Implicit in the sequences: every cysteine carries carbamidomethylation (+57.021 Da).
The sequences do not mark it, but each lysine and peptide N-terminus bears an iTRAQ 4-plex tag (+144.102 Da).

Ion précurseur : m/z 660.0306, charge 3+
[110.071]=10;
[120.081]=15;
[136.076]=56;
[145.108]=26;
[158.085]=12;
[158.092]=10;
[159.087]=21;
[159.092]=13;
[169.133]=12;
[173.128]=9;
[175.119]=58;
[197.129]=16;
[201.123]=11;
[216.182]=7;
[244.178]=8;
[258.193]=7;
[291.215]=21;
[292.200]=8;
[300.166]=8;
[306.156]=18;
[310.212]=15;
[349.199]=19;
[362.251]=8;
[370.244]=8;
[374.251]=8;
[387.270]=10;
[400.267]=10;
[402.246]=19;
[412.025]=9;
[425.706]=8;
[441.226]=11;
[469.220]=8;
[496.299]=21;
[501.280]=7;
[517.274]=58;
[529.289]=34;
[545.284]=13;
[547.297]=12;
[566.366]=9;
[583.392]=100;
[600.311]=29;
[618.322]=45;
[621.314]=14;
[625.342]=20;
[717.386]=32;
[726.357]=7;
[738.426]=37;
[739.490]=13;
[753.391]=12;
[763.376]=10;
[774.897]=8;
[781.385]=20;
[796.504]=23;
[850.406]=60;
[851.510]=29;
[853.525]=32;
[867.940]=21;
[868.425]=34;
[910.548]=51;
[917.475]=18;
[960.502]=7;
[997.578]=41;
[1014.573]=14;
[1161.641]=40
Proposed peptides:
#1 SGLDTYSLSGGGGVPVLVR (prob. 99%)
PTMs: only the fixed ones; Chemical formula: C84[13C]3H144N23[15N]O28; Precursor mass error: +2.4 ppm; Explained intensity: 59%; Cleavages seen: 13 of 18; Protein match: Alpha-N-acetylglucosaminidase (Naglu, O88325); Protein positions: 58-76; Taxon: Mus musculus; Precursor neutral mass: 1977.070 Da; Cleavage: one end was not made by the enzyme; Residues the ladder does not order: S1-L3, G13-V14, P15-V16, L17-V18
Assignments: 136.076 -> imm(Y), 145.108 -> intact tag, 158.092 -> y1-NH3, 169.133 -> VP-CO internal, 173.128 -> SL-CO internal, 175.119 -> y1, 197.129 -> VP internal, 201.123 -> SL internal, 292.200 -> y5++, 310.212 -> PVL internal, 370.244 -> y7++, 374.251 -> a3, 387.270 -> y3, 402.246 -> b3, 517.274 -> b4, 566.366 -> y5-NH3, 583.392 -> y5, 600.311 -> b5-H2O, 618.322 -> b5, 739.490 -> y7, 753.391 -> a6, 763.376 -> b6-H2O, 781.385 -> b6, 796.504 -> y8, 850.406 -> b7-H2O, 853.525 -> y9, 868.425 -> b7, 910.548 -> y10, 997.578 -> y11

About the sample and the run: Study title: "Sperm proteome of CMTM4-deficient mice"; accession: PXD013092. Derived from Mus musculus. Cmtm4 knockout mice made by CRISPR-Cas9 show male infertility. Sperm proteins from pooled knockout and wild-type mice were compared by iTRAQ-labelled quantitative proteomics. The sample: material: sperm; itraq mix: Cmtm4 knockout and wild type. The enzyme used for digestion was trypsin. The experiment used Q Exactive as its mass spectrometer.